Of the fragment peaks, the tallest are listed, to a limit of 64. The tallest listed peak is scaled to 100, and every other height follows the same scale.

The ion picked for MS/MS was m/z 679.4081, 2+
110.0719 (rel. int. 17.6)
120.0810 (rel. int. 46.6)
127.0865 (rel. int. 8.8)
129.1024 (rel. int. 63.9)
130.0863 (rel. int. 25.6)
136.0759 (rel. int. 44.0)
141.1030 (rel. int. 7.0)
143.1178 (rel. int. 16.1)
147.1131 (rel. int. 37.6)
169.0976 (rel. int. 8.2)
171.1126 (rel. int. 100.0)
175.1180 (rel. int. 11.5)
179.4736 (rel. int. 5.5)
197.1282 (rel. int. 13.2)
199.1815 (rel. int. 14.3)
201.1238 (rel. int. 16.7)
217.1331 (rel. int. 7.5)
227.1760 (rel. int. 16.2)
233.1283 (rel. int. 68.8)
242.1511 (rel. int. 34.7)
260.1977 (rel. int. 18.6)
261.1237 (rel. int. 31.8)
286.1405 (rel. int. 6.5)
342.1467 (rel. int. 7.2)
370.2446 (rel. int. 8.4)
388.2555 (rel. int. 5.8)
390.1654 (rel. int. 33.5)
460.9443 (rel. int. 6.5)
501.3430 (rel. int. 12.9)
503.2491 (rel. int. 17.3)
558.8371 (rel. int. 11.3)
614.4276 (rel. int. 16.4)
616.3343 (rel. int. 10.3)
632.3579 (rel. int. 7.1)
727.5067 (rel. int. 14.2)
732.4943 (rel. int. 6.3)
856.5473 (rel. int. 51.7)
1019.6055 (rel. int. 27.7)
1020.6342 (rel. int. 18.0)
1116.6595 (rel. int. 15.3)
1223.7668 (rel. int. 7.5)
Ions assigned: 147.11 y1 +K | 260.20 y2 +I | 388.26 y3 +Q | 501.34 y4 +L | 614.43 y5 +L | 727.51 y6 +L | 856.55 y7 +E | 1019.61 y8 +Y | 1116.66 y9 +P | 558.84 y9²⁺ | 171.11 b2 +LG | 242.15 b3 +A | 129.10 y1-H2O | 130.09 y1-NH3 | 370.24 y3-H2O | 143.12 a2 | 141.10 internal AP-CO | 169.10 internal AP | 199.18 internal LL-CO | 227.18 internal LL | 233.13 internal PY-CO | 261.12 internal PY | 390.17 internal PYE | 503.25 internal PYEL | 616.33 internal PYELL | 136.08 imm Y
Best hit: LGAPYELLLQIK
Match confidence: near certain, 99%
Modifications: none; Monoisotopic mass: 1356.8017 Da; Error: -0.0 ppm; Cleavages seen: 10 of 11; Species: Bacillus subtilis; Termini: one end was not made by the enzyme; Stretches of unproven order: L1-G2

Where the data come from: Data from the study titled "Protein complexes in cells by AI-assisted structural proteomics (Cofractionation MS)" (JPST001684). The analysed material came from Bacillus subtilis subsp. subtilis str. 168. Sample details: strain: 168. Protein digestion was performed with trypsin. Acquired on Q Exactive.